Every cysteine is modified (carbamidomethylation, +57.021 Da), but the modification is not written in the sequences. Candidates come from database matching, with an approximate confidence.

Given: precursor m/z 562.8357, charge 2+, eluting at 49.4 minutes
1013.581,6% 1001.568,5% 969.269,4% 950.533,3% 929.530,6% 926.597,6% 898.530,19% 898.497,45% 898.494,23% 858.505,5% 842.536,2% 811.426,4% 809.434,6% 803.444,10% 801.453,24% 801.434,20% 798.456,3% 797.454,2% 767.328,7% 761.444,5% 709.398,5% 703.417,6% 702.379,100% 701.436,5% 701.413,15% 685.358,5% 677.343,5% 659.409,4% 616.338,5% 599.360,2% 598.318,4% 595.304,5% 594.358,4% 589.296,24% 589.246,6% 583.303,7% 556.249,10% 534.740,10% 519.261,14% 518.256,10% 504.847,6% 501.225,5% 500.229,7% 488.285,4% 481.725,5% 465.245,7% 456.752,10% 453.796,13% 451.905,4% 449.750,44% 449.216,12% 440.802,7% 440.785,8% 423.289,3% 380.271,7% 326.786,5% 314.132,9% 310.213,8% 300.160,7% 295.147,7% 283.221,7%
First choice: LLPVIADLDR (99%)
Modifications: none; Molecular formula: C51H89N13O15; Monoisotopic mass: 1123.6601 Da; Precursor error: -2.9 ppm; Explained intensity: 43%; Backbone bonds with an ion: 5 of 9; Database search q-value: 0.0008; Observed mass: 1123.657 Da; Order not shown by the fragments: D7-R10
Marked peaks:
1013.581,6%[none] 1001.568,5%[none] 969.269,4%[none] 950.533,3%[none] 929.530,6%[none] 926.597,6%[none] 898.530,19%[none] 898.497,45%[y8] 898.494,23%[none] 858.505,5%[none] 842.536,2%[none] 811.426,4%[none] 809.434,6%[none] 803.444,10%[none] 801.453,24%[y7] 801.434,20%[none] 798.456,3%[none] 797.454,2%[none] 767.328,7%[none] 761.444,5%[none] 709.398,5%[none] 703.417,6%[none] 702.379,100%[y6] 701.436,5%[none] 701.413,15%[none] 685.358,5%[y6-NH3] 677.343,5%[none] 659.409,4%[none] 616.338,5%[none] 599.360,2%[none] 598.318,4%[none] 595.304,5%[none] 594.358,4%[none] 589.296,24%[y5] 589.246,6%[none] 583.303,7%[none] 556.249,10%[none] 534.740,10%[none] 519.261,14%[none] 518.256,10%[y4] 504.847,6%[none] 501.225,5%[y4-NH3] 500.229,7%[none] 488.285,4%[none] 481.725,5%[none] 465.245,7%[none] 456.752,10%[none] 453.796,13%[none] 451.905,4%[none] 449.750,44%[y8 2+] 449.216,12%[none] 440.802,7%[none] 440.785,8%[none] 423.289,3%[b4] 380.271,7%[none] 326.786,5%[none] 314.132,9%[none] 310.213,8%[internal-LPV] 300.160,7%[none] 295.147,7%[y5 2+] 283.221,7%[none]

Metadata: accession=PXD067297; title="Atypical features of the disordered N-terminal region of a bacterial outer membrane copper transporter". The sample is from Caulobacter vibrioides NA1000. Sample conditions: strain: NA1000; medium: PYE. The proteins were cleaved with trypsin. MS/MS acquired on timsTOF Pro.